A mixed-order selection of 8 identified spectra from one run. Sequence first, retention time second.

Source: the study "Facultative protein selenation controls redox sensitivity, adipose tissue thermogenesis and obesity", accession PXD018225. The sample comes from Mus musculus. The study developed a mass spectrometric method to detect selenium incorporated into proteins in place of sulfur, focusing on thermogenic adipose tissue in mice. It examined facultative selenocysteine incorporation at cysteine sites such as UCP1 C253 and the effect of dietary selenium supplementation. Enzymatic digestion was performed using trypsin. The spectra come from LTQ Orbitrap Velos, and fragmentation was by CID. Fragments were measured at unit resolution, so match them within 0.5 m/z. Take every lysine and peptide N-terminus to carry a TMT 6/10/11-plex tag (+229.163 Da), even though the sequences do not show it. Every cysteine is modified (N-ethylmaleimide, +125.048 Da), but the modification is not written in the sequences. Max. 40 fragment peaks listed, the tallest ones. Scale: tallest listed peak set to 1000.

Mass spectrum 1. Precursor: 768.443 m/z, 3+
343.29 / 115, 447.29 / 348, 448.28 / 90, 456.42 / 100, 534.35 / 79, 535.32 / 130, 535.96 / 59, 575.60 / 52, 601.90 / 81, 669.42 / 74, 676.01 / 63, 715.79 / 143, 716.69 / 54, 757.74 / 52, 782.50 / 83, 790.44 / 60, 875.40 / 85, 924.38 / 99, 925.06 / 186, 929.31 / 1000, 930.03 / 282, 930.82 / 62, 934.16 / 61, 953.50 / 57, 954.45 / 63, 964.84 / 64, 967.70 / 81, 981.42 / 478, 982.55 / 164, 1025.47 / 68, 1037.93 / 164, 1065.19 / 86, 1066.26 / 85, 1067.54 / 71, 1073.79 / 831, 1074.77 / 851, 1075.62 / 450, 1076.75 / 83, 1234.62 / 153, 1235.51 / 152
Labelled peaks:
447.29	y2+
790.44	y4+
953.50	y5+
1234.62	y8+
875.40	y12++
924.38	y13++
981.42	y14++
343.29	b1+
456.42	b2+
669.42	b4+
782.50	b5+
535.32	b7++
676.01	b10++
757.74	b11++
929.31	b13++
964.84	b14++
448.28	y2+ iso1
Proposed peptide: LIVNLMRPLAYCDAK (firm)
RT: 101.0 min

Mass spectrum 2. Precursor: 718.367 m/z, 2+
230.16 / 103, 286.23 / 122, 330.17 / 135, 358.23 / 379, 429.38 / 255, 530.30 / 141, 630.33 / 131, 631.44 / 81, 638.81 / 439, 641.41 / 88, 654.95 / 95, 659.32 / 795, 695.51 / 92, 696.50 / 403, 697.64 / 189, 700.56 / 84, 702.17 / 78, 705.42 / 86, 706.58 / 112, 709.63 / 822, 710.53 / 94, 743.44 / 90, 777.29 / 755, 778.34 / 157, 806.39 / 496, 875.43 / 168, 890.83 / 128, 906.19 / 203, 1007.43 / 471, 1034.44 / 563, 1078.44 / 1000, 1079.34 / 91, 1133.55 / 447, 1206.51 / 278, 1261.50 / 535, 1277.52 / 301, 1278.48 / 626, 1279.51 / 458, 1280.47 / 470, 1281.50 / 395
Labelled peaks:
630.33	y4+
777.29	y5+
1007.43	y7+
1078.44	y8+
358.23	b1+
429.38	b2+
530.30	b3+
659.32	b4+
806.39	b5+
1034.44	b6+
1133.55	b7+
1261.50	b8+
641.41	b4-H2O+
330.17	a1+
709.63	prec-H2O++
778.34	y5+ iso1
1079.34	y8+ iso1
Proposed peptide: QATEFCVQR (firm)
RT: 23.0 min

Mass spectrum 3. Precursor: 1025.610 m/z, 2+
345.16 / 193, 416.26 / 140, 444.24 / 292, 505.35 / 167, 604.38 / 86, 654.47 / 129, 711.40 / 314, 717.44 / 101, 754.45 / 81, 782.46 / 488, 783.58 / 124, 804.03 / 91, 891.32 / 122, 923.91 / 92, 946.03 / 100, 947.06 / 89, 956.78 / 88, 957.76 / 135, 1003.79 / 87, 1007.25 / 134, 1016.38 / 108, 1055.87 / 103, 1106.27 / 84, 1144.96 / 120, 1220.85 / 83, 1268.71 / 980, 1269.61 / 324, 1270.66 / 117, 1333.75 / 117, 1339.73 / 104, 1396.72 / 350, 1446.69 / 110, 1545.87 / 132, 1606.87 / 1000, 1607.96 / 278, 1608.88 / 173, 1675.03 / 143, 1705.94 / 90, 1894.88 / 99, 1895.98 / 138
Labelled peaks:
505.35	y2+
604.38	y3+
717.44	y4+
1268.71	y8+
1339.73	y9+
1396.72	y10+
1606.87	y12+
804.03	y12++
1705.94	y13+
345.16	b1+
444.24	b2+
654.47	b4+
711.40	b5+
782.46	b6+
1333.75	b10+
1446.69	b11+
1545.87	b12+
1675.03	b13+
416.26	a2+
754.45	a6+
1016.38	prec-H2O++
783.58	b6+ iso1
1269.61	y8+ iso1
1607.96	y12+ iso1
Proposed peptide: DVPLGAPLCIIVEK (firm)
RT: 122.5 min

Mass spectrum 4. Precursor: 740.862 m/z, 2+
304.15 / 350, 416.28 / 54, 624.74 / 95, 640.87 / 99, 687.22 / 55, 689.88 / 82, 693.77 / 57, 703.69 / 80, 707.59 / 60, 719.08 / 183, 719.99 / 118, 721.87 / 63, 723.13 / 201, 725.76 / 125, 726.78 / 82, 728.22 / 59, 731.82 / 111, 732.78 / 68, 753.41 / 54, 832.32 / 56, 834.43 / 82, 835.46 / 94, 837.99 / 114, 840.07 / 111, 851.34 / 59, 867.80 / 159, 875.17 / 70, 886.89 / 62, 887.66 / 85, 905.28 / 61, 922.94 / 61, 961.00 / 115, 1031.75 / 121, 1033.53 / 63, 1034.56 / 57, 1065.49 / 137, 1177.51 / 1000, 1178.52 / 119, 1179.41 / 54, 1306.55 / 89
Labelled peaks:
304.15	y2+
851.34	y6+
1065.49	y8+
416.28	b1+
687.22	b4+
834.43	b5+
1177.51	b7+
1306.55	b8+
731.82	prec-H2O++
1178.52	b7+ iso1
Proposed peptide: WTLGFCDER (firm)
RT: 68.4 min

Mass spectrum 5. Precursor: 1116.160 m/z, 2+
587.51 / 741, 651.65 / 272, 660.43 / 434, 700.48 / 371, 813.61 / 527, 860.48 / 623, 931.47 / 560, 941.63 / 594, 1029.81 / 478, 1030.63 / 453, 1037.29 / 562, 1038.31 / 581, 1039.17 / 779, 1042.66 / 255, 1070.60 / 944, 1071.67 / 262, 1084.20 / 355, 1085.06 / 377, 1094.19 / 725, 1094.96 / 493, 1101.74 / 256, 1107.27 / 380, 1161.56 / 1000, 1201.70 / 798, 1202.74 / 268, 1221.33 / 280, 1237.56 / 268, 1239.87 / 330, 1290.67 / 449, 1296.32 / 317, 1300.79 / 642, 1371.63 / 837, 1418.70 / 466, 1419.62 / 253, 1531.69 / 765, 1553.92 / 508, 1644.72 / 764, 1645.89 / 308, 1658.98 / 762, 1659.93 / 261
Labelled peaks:
660.43	y6+
860.48	y8+
931.47	y9+
1161.56	y11+
1290.67	y12+
1418.70	y13+
1531.69	y14+
1644.72	y15+
587.51	b1+
700.48	b2+
813.61	b3+
941.63	b4+
1070.60	b5+
1201.70	b6+
1300.79	b7+
1658.98	b11+
1553.92	b10-H2O+
1042.66	a5+
1107.27	prec-H2O++
1071.67	b5+ iso1
1202.74	b6+ iso1
1419.62	y13+ iso1
1645.89	y15+ iso1
1659.93	b11+ iso1
Proposed peptide: KILQEMVATVSPGMIR (firm)
RT: 84.8 min

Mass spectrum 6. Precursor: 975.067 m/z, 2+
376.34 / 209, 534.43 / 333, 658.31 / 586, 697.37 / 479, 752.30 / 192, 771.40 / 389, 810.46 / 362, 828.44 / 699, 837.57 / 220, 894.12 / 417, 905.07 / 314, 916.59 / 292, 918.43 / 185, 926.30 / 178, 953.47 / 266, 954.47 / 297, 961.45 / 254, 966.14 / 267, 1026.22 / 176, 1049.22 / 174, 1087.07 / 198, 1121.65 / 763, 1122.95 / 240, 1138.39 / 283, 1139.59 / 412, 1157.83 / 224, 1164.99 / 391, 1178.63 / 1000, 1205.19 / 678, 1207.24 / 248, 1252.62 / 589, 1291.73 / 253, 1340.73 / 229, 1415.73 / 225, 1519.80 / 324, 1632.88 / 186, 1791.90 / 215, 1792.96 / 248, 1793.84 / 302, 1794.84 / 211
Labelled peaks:
376.34	y1+
534.43	y3+
697.37	y4+
810.46	y5+
1121.65	y8+
1178.63	y9+
1291.73	y10+
1519.80	y11+
1632.88	y12+
658.31	b3+
771.40	b4+
828.44	b5+
1139.59	b8+
1252.62	b9+
1415.73	b10+
966.14	prec-H2O++
Proposed peptide: SLCLGPTLIYSAK (firm)
RT: 90.8 min

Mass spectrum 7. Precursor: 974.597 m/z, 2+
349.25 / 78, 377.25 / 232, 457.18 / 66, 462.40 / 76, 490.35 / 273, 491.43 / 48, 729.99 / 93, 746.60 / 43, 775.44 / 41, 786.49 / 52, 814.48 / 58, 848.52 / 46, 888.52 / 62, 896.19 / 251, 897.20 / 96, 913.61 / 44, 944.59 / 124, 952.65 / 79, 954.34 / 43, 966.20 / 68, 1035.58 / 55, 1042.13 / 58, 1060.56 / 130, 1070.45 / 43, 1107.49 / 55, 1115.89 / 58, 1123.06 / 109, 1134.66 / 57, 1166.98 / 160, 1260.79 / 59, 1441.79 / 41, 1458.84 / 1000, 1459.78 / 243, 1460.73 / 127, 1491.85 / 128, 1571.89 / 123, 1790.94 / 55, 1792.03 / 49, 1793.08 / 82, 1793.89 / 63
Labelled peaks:
457.18	y4+
814.48	y5+
913.61	y6+
1060.56	y7+
1260.79	y9+
1458.84	y11+
729.99	y11++
1571.89	y12+
377.25	b1+
490.35	b2+
775.44	b5+
888.52	b6+
1035.58	b7+
1134.66	b8+
1491.85	b9+
746.60	b9++
1441.79	y11-NH3+
349.25	a1+
462.40	a2+
491.43	b2+ iso1
1459.78	y11+ iso1
Proposed peptide: FIPTSIFVKPQGR (firm)
RT: 64.1 min

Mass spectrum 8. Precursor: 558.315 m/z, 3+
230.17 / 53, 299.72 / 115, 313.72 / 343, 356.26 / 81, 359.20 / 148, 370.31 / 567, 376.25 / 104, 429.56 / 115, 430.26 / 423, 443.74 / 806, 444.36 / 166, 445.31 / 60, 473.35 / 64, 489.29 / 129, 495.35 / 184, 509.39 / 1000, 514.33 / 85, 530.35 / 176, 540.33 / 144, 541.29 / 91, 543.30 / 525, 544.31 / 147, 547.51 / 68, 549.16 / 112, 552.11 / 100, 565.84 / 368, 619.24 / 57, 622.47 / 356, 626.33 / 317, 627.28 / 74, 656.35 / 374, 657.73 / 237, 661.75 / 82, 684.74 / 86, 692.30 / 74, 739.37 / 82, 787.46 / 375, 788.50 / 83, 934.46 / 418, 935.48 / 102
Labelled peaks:
359.20	y3+
430.26	y4+
543.30	y5+
656.35	y6+
787.46	y7+
934.46	y8+
489.29	b2+
626.33	b3+
313.72	b3++
739.37	b4+
370.31	b4++
443.74	b5++
509.39	b6++
565.84	b7++
622.47	b8++
657.73	b9++
692.30	b10-H2O++
544.31	y5+ iso1
627.28	b3+ iso1
788.50	y7+ iso1
935.48	y8+ iso1
Proposed peptide: MQHLFMILASPR (firm)
RT: 65.0 min